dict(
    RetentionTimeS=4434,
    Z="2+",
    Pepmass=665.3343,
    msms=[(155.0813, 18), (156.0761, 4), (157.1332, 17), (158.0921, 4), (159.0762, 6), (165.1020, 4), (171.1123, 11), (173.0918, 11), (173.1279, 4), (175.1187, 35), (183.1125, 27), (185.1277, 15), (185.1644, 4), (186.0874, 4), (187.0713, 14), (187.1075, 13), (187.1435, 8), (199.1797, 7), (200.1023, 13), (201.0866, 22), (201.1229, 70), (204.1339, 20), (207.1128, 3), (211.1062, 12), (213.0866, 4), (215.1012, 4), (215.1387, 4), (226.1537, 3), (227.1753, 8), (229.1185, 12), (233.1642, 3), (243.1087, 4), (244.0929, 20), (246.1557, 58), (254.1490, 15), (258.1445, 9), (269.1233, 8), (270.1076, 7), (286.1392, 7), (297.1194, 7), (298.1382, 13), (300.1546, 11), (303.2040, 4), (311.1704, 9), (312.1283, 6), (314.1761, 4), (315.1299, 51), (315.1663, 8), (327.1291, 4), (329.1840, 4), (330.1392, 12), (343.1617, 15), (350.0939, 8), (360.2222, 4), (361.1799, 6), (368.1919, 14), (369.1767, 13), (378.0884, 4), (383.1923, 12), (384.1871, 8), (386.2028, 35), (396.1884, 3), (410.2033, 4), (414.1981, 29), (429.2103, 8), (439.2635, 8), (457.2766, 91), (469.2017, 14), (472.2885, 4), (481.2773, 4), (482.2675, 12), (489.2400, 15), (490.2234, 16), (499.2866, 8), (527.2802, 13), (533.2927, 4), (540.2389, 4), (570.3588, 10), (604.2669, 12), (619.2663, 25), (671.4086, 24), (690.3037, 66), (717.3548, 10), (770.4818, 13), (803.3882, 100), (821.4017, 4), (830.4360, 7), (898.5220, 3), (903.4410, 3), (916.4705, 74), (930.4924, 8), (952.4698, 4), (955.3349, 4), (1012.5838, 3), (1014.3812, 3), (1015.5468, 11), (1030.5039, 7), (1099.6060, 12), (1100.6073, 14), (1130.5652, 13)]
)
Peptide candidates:
1. AGADVILAEEDAR, probability 99%
Error: -2.4 ppm
Matched intensity: 43%
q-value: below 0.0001
Source protein: Sarcosine oxidase, alpha subunit family (SPO1746, Q5LSM1)
Position in protein: 187-199
Order not fixed by the main ion series: A1-A3
Fragment matches:
803.3882,y7
916.4705,y8
690.3037,y6
246.1557,y2
315.1299,b4
175.1187,y1
386.2028,a5
414.1981,b5
619.2663,y5
244.0929,GAD internal
490.2234,y4
343.1617,GADV internal
1130.5652,y10
527.2802,b6
200.1023,b3
1015.5468,y9
499.2866,a6
297.1194,b4-H2O
286.1392,ADV internal
361.1799,y3
158.0921,y1-NH3
396.1884,b5-H2O
Probable co-eluting peptide: EVSGGGAVTLPGVGK, charge 2, m/z 664.36; its peaks: y2 204.1339, b2 229.1185, y3 303.2040, y4 360.2222, y5 457.2766, y6 570.3588, y7 671.4086, y13 1099.6060

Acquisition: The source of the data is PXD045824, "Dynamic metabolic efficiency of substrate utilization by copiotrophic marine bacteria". Organisms in this study: Alteromonas macleodii and Ruegeria pomeroyi DSS-3. The sample: strain: DSS-3; material: cells; medium: acetate. Peptides were generated by digestion with trypsin. The measurements were made on Orbitrap Fusion.